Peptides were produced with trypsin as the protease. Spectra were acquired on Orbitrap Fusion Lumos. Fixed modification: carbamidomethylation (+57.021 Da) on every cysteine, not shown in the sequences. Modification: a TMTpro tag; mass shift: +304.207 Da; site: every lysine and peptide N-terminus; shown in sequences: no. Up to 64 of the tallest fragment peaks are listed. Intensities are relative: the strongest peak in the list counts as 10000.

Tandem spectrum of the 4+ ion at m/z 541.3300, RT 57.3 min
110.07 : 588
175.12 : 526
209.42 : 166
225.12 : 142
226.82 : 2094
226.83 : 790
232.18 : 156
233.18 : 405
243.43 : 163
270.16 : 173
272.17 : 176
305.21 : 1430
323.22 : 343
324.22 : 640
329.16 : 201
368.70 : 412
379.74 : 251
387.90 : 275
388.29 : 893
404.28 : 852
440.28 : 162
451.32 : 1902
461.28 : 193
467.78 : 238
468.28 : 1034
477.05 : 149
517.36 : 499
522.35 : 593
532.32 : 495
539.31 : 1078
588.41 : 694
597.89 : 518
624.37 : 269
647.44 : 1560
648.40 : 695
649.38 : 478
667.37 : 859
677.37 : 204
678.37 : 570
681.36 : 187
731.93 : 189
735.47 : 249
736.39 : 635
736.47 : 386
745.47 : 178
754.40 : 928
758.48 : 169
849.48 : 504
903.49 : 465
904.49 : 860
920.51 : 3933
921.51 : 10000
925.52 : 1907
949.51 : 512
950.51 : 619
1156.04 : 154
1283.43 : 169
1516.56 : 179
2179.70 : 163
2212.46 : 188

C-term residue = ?
The residue is lysine (K).

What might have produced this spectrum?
{"YAQSLTDKPVK": "firm"}

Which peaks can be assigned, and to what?
| m/z | ion |
|---|---|
| 305.21 | intact tag |
| 324.22 | y3++ |
| 440.28 | a1 |
| 451.32 | y1 |
| 468.28 | b1 |
| 539.31 | b2 |
| 597.89 | y5++ |
| 647.44 | y3 |
| 649.38 | internal-TDK |
| 667.37 | b3 |
| 736.39 | b4-H2O |
| 754.40 | b4 |
| 849.48 | b5-H2O |

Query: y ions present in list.
y1, y3 and y5.